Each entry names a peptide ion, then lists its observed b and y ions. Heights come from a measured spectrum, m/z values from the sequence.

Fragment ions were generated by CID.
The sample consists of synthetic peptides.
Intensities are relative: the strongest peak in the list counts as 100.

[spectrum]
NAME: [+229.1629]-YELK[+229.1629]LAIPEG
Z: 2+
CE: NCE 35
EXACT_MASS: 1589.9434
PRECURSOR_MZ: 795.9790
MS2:
302.135: 4 = y3
415.219: 1 = y4
522.276: 2 = b2
553.355: 13 = b5 2+
588.873: 45 = b6 2+
599.340: 3 = y6
635.360: 5 = b3
645.415: 100 = b7 2+
758.463: 10 = b9 2+
992.618: 1 = b4
1069.682: 1 = y8
1105.702: 1 = b5
1176.739: 5 = b6
1289.823: 12 = b7

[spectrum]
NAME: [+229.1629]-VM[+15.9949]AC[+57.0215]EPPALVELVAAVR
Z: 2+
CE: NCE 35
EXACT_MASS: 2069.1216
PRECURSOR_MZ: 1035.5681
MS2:
329.239: 8 = b1
416.262: 3 = y4
476.274: 5 = b2
515.330: 2 = y5
547.311: 3 = b3
569.353: 3 = y11 2+
617.880: 3 = y12 2+
628.414: 9 = y6
682.401: 5 = y13 2+
707.342: 6 = b4
757.457: 5 = y7
836.384: 40 = b5
856.525: 4 = y8
933.437: 2 = b6
969.609: 4 = y9
1040.646: 2 = y10
1101.527: 6 = b8
1137.699: 6 = y11
1214.611: 5 = b9
1234.752: 100 = y12
1313.679: 3 = b10
1363.794: 13 = y13
1442.722: 4 = b11
1523.825: 14 = y14
1555.806: 3 = b12
1594.862: 12 = y15
1654.875: 2 = b13
1725.912: 1 = b14
1741.898: 8 = y16
1796.949: 2 = b15
1896.017: 3 = b16

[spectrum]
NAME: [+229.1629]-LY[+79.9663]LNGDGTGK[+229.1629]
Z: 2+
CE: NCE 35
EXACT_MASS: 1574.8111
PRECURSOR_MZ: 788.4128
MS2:
343.254: 6 = b1
376.276: 9 = y1
433.297: 10 = y2
534.345: 4 = y3
586.284: 7 = b2
591.366: 98 = y4
699.368: 9 = b3
706.393: 4 = y5
763.415: 11 = y6
813.411: 12 = b4
870.432: 4 = b5
877.458: 10 = y7
985.459: 100 = b6
990.542: 7 = y8
1042.481: 3 = b7
1143.528: 2 = b8
1200.550: 3 = b9
1233.571: 6 = y9

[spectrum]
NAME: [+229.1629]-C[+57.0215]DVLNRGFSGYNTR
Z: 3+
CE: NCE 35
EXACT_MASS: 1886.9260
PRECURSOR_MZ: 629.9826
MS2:
276.167: 1 = y2
390.201: 5 = b1
494.266: 12 = b6 2+
505.228: 54 = b2
522.777: 3 = b7 2+
529.262: 3 = y9 2+
553.273: 3 = y4
586.284: 4 = y10 2+
596.311: 8 = b8 2+
604.296: 18 = b3
610.294: 18 = y5
639.827: 1 = b9 2+
642.826: 2 = y11 2+
668.337: 11 = b10 2+
692.360: 100 = y12 2+
697.326: 16 = y6
717.380: 11 = b4
749.869: 23 = b11 2+
806.891: 26 = b12 2+
831.423: 7 = b5
844.395: 9 = y7
857.414: 20 = b13 2+
901.416: 21 = y8

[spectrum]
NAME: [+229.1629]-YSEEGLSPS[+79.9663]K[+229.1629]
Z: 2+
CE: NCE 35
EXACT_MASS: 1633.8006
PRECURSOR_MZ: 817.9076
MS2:
376.276: 44 = y1
393.234: 11 = b1
480.266: 6 = b2
543.274: 39 = y2
609.308: 20 = b3
640.327: 36 = y3
727.359: 11 = y4
738.351: 36 = b4
795.372: 12 = b5
840.443: 2 = y5
897.464: 16 = y6
908.456: 43 = b6
995.488: 100 = b7
1026.507: 1 = y7
1092.541: 10 = b8
1242.582: 5 = y9
1259.539: 4 = b9

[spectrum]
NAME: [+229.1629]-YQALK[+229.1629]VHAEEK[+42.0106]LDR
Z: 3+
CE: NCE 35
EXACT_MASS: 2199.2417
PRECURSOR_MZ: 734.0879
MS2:
287.171: 2 = y4 2+
393.234: 8 = b1
403.230: 2 = y3
416.214: 1 = y6 2+
451.733: 2 = y7 2+
520.262: 6 = y8 2+
521.292: 8 = b2
531.839: 43 = b5 2+
569.796: 2 = y9 2+
573.336: 16 = y4
581.373: 17 = b6 2+
592.329: 7 = b3
649.903: 25 = b7 2+
685.421: 25 = b8 2+
702.378: 41 = y5
705.413: 14 = b4
748.425: 8 = y10 2+
749.943: 15 = b9 2+
804.967: 7 = y11 2+
814.464: 25 = b10 2+
831.421: 15 = y6
840.486: 13 = y12 2+
899.517: 19 = b11 2+
902.458: 22 = y7
904.515: 21 = y13 2+
956.059: 12 = b12 2+
1013.572: 100 = b13 2+
1039.517: 21 = y8
1062.671: 3 = b5
1138.585: 10 = y9
1161.740: 4 = b6

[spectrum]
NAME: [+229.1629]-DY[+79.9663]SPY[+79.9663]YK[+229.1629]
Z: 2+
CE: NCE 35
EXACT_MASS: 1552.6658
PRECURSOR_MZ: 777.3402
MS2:
345.197: 27 = b1
376.276: 29 = y1
440.214: 2 = y4 2+
539.339: 41 = y2
588.227: 43 = b2
675.259: 57 = b3
782.369: 5 = y3
879.422: 100 = y4
966.453: 47 = y5
1015.341: 21 = b5
1178.405: 16 = b6
1209.483: 12 = y6